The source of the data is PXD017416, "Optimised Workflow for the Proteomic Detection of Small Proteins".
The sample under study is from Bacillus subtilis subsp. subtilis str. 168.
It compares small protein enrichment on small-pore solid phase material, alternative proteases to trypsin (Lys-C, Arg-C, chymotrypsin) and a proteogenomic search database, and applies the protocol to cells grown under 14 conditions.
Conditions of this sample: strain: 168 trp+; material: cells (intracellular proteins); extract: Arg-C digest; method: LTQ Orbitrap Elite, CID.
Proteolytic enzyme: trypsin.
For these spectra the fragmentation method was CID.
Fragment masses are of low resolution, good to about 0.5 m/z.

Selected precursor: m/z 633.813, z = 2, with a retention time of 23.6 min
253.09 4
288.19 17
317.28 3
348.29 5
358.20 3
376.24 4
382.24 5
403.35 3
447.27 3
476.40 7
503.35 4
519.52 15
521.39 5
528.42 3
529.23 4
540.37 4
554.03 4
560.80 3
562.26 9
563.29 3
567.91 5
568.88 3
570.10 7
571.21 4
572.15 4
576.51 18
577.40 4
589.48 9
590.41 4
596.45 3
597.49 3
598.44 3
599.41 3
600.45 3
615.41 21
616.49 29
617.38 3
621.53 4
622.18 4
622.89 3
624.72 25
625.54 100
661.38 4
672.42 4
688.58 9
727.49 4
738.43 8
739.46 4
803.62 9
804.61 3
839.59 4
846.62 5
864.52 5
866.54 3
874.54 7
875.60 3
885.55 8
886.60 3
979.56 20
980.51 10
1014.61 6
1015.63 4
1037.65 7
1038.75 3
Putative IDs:
#1 DHEFVVHDIR 99%
Modifications: none
Elemental formula: C56H83N17O17
Explained intensity: 30%
Bond coverage: 7 of 9
Cleavage: one end was not made by the enzyme
Peak annotations: 253.09 (b2); 288.19 (y2); 382.24 (b3); 403.35 (y3); 529.23 (b4); 540.37 (y4); 576.51 (y9++); 624.72 (precursor-H2O++); 727.49 (b6); 738.43 (y6); 739.46 (y6 isotope); 864.52 (b7); 885.55 (y7); 886.60 (y7 isotope); 979.56 (b8); 980.51 (b8 isotope); 1014.61 (y8); 1015.63 (y8 isotope)